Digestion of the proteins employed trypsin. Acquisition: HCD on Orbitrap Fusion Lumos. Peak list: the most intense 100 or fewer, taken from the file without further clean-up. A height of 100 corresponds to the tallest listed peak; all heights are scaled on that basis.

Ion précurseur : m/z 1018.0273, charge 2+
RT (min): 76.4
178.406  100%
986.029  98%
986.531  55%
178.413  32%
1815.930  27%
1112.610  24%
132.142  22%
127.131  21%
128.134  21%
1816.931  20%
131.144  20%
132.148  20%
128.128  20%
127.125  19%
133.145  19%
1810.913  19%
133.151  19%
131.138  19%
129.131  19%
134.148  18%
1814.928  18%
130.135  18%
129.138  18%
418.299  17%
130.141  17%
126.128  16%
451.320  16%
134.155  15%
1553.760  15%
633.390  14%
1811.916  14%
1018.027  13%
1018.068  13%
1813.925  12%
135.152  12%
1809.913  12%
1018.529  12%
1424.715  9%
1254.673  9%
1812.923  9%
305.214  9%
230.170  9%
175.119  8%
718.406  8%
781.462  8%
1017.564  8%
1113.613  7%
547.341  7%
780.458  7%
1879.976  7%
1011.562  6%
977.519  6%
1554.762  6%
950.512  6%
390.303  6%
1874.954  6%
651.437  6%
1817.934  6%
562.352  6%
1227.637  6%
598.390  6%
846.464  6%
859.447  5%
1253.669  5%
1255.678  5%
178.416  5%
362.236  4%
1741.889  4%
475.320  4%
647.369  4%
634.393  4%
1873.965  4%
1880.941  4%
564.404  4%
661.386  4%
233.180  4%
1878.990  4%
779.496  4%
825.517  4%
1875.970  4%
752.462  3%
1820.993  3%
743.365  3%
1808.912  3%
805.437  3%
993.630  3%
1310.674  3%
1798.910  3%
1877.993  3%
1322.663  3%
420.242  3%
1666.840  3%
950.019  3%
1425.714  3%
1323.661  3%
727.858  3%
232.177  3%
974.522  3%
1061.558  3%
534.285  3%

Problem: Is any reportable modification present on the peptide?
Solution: Yep: a TMTpro tag on the N-terminus and oxidation on M4.

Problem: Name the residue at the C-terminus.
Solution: R, that is, arginine.

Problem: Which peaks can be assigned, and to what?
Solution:
175.119 → y1
1011.562 → y8
1112.610 → y9
1227.637 → y10
418.299 → b1
547.341 → b2
661.386 → b3
1310.674 → y11-CH4SO
1424.715 → y12-CH4SO
1553.760 → y13-CH4SO
859.447 → b5-CH4SO
390.303 → a1
633.390 → a3
986.029 → p-CH4SO++
1018.027 → p++
305.214 → whole tag
126.128 → reporter ion
127.125 → reporter ion
127.131 → reporter ion
128.128 → reporter ion
128.134 → reporter ion
129.131 → reporter ion
129.138 → reporter ion
130.135 → reporter ion
130.141 → reporter ion
131.138 → reporter ion
131.144 → reporter ion
132.142 → reporter ion
132.148 → reporter ion
133.145 → reporter ion
133.151 → reporter ion
134.148 → reporter ion
134.155 → reporter ion
135.152 → reporter ion
634.393 → a3 13C
986.531 → p-CH4SO++ 13C
1018.529 → p++ 13C
1113.613 → y9 13C
1425.714 → y12-CH4SO 13C
1554.762 → y13-CH4SO 13C

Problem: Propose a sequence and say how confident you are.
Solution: [TMTpro]-IENM[Oxidation]DTFSNLLYVR (99%)

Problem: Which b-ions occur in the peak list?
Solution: b1, b2 and b3.